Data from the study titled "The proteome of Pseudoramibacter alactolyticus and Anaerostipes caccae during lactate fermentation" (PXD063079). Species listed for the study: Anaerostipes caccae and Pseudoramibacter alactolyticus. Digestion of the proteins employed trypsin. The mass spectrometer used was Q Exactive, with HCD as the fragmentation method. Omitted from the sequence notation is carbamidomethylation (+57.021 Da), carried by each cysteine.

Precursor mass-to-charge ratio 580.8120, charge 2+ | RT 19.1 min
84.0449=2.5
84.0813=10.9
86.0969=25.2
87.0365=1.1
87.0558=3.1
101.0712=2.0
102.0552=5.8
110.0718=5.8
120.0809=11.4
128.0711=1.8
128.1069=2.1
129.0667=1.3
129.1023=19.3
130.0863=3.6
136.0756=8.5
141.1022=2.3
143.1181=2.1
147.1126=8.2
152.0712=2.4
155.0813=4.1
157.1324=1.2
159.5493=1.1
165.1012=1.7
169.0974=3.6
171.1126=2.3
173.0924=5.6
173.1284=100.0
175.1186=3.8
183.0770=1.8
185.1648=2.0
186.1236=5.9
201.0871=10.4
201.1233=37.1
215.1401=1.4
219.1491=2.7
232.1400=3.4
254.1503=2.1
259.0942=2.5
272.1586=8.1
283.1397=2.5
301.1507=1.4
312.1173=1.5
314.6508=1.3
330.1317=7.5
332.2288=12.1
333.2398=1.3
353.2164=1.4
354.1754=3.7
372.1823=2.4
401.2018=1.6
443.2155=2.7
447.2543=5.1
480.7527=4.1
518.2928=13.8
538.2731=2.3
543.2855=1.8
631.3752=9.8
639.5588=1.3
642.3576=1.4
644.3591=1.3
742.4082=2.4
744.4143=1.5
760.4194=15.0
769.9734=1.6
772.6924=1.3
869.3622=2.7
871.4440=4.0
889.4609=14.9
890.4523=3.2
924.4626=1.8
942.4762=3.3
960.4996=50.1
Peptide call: SIAEEIADGKK [high, 99%]
Modifications: none
Formula: C49H85N13O19
Mass error: +0.8 ppm
Bonds covered: 8 of 10
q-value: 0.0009
Taxon: Pseudoramibacter alactolyticus
Measured neutral mass: 1159.609 Da
Residues the ladder does not order: S1-I2, G9-K10
Peak assignments: 84.0449 immonium E-H2O, 84.0813 immonium K-NH3, 86.0969 immonium L/I, 102.0552 immonium E, 129.1023 y1-H2O, 130.0863 y1-NH3, 147.1126 y1, 173.0924 internal-AE-CO, 173.1284 a2, 183.0770 internal-AE-H2O, 186.1236 internal-GK, 201.0871 internal-AE, 201.1233 b2, 254.1503 b3-H2O, 259.0942 internal-EE, 272.1586 b3, 301.1507 internal-DGK, 312.1173 internal-AEE-H2O, 330.1317 internal-AEE, 332.2288 y3, 401.2018 b4, 443.2155 internal-IAEE, 447.2543 y4, 480.7527 y9 2+, 518.2928 y5, 631.3752 y6, 742.4082 y7-H2O, 760.4194 y7, 871.4440 y8-H2O, 889.4609 y8, 960.4996 y9